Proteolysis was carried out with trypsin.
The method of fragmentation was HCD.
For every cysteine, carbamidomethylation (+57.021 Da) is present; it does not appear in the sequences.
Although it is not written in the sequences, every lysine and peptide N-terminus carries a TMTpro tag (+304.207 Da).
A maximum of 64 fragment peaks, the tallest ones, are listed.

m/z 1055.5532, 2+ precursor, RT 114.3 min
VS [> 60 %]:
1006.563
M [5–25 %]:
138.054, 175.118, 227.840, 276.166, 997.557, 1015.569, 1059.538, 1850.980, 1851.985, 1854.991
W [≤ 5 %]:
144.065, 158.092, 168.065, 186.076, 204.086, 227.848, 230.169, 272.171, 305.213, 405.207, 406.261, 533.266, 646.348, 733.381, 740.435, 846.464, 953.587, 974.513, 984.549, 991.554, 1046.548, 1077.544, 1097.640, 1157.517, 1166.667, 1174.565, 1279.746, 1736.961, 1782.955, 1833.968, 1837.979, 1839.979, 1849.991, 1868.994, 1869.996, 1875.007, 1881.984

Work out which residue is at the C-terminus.
R, that is, arginine.

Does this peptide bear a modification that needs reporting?
Yes, report phosphorylation on S6.

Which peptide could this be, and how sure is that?
TKDSGS[Phospho]ISLQETR 95% or TKDS[Phospho]GSISLQETR 5%

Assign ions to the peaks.
y1-NH3 158.092
y1 175.118
y2 276.166
intact tag 305.213
y3 405.207
b1 406.261
y4 533.266
y5 646.348
y6 733.381
b9-H3PO4++ 740.435
y7 846.464
b3 953.587
precursor-H3PO4++ 1006.563
precursor-H2O++ 1046.548
y10-H3PO4 1059.538
b5 1097.640
y10 1157.517
b6-H3PO4 1166.667
y11-H3PO4 1174.565
b7-H3PO4 1279.746
b11-H3PO4 1736.961

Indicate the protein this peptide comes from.
STE20-like serine/threonine-protein kinase (SLK, Q9H2G2), residues 774 to 786.

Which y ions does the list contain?
y1, y2, y3, y4, y5, y6, y7 and y10.

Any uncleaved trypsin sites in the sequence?
The enzyme failed to cut after K2, giving a count of 1.

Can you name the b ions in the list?
b1, b3 and b5.